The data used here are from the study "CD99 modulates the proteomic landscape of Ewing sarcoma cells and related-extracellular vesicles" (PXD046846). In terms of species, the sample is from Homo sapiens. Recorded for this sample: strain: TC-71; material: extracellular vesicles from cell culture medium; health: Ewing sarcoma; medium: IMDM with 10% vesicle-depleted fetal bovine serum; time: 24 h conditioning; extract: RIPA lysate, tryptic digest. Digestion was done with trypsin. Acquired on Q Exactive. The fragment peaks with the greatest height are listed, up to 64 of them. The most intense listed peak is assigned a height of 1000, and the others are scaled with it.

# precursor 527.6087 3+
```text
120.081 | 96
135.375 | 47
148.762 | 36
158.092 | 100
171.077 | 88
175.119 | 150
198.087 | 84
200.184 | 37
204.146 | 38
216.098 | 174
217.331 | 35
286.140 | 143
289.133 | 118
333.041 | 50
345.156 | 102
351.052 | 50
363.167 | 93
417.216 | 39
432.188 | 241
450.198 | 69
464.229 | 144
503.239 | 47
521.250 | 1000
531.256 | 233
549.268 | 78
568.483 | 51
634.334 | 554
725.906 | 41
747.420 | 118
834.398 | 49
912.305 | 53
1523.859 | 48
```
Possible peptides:
* [Carbamidomethyl]-ASFSVLGDILGSAMR, probability 75%
* none of these, probability 25%
Neutral mass: 1579.804 Da
Peak assignments:
ion	m/z
y1	175.119
y4	464.229
y5	521.250
y6	634.334
y7	747.420
b2	216.098
b3	363.167
b4	450.198
b5	549.268
b8	834.398
y1-NH3	158.092
y2-NH3	289.133
y5-H2O	503.239
b2-H2O	198.087
b3-H2O	345.156
b4-H2O	432.188
b5-H2O	531.256
LGD internal	286.140
imm. F	120.081